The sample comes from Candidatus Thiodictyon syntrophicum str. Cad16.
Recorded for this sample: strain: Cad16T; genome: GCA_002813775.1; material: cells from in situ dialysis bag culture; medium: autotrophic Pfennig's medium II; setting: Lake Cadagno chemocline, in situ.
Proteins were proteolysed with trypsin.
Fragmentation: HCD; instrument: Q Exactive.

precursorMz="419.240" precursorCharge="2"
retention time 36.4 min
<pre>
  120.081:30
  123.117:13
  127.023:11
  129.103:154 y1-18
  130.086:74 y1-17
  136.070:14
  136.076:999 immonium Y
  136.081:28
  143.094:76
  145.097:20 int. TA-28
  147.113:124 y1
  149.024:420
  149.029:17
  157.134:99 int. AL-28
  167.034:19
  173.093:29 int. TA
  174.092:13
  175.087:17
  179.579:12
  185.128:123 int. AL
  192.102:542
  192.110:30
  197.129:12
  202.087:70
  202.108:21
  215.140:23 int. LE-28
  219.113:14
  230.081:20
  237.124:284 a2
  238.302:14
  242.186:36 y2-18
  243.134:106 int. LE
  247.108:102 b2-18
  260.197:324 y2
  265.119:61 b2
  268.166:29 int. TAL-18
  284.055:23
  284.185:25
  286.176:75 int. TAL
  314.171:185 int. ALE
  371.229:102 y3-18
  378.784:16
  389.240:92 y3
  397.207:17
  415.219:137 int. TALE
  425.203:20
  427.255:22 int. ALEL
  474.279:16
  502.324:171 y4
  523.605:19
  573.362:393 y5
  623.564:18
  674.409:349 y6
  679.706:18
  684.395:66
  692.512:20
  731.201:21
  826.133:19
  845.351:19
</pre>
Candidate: YTALELK - 99%
PTMs: none; Molecular formula: C39H64N8O12; Calculated monoisotopic mass: 836.4644 Da; Intensity explained: 71%; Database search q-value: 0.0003; From protein: Outer membrane protein beta-barrel domain-containing protein (THSYN_04135, A0A2K8U4A3); Organism: Candidatus Thiodictyon; Measured neutral mass: 836.465 Da; Residues whose order the peaks leave open: none